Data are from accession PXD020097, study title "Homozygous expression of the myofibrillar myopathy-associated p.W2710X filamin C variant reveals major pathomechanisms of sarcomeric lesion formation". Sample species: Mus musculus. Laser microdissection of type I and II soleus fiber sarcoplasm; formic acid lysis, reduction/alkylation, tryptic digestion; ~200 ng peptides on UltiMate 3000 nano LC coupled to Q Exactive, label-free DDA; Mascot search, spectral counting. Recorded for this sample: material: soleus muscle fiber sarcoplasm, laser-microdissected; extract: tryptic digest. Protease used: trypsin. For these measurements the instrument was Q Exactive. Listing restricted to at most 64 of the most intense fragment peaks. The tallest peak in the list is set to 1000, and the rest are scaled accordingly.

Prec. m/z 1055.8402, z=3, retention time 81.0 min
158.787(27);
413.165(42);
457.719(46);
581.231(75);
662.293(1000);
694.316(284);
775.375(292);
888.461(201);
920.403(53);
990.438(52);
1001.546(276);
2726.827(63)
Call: [Carbamidomethyl]-DGVHDIPEDAQLETAENSSVIIIPEC[Carbamidomethyl]TR (confidence 30%); or DGVH[Carbamidomethyl]DIPEDAQLETAENSSVIIIPEC[Carbamidomethyl]TR (confidence 5%)
Localization is not certain.
Precursor neutral mass: 3164.499 Da
Identified fragments (top candidate): {"y5": 662.293, "y6": 775.375, "y7": 888.461, "y8": 1001.546, "b5": 581.231, "b6": 694.316, "b8": 920.403, "internal-PEDA": 413.165}